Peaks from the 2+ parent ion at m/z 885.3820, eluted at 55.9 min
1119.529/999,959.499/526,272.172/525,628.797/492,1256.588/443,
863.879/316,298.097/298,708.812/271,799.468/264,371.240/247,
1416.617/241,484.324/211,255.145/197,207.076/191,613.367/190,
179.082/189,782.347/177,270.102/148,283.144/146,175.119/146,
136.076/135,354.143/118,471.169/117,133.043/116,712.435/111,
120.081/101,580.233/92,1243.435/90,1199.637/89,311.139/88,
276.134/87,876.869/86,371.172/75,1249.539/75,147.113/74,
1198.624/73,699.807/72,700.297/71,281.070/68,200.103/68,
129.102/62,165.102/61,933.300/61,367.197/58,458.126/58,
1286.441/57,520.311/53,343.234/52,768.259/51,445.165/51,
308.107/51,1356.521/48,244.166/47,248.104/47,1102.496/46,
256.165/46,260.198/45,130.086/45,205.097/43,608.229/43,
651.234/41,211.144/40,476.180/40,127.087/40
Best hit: [Carbamyl]-YFC[Carbamidomethyl]HC[Carbamidomethyl]C[Carbamidomethyl]SVEIVPR, 0.99
Modified residues: carbamylation on the N-terminus, carbamidomethylation on C3, carbamidomethylation on C5 and carbamidomethylation on C6; Chemical formula: C75H112N22O22S3; Precursor error: +0.6 ppm; Backbone bonds with an ion: 12 of 12; Protein match: E3 ubiquitin-protein ligase RNF126 (RNF126, Q9BV68); Location: 11-23; Taxon: Homo sapiens; Measured neutral mass: 1768.749 Da
Identified fragments: 175.119 y1, 272.172 y2, 371.240 y3, 484.324 y4, 613.367 y5, 712.435 y6, 799.468 y7, 959.499 y8, 1119.529 y9, 1256.588 y10, 628.797 y10²⁺, 1416.617 y11, 708.812 y11²⁺, 782.347 y12²⁺, 207.076 b1, 354.143 b2, 651.234 b4, 1286.441 b9, 255.145 y2-NH3, 1102.496 y9-NH3, 699.807 y11-H2O²⁺, 700.297 y11-NH3²⁺, 179.082 a1, 876.869 parent-NH3²⁺, 270.102 int. C[Carbamidomethyl]H-CO, 298.097 int. C[Carbamidomethyl]H, 308.107 int. FC[Carbamidomethyl], 445.165 int. FC[Carbamidomethyl]H, 458.126 int. C[Carbamidomethyl]HC[Carbamidomethyl], 476.180 int. C[Carbamidomethyl]SVE, 120.081 imm. F, 133.043 imm. C(cam), 136.076 imm. Y

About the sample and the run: Species of origin: Homo sapiens. Sample conditions: clinical group: histologically normal; time: adult; material: CD4+ T cells; extract: basic reversed-phase peptide fractionation; method: basic reversed-phase fractionation, LTQ Orbitrap Elite; fraction: 12. Proteolysis was carried out with trypsin. Acquired with HCD fragmentation.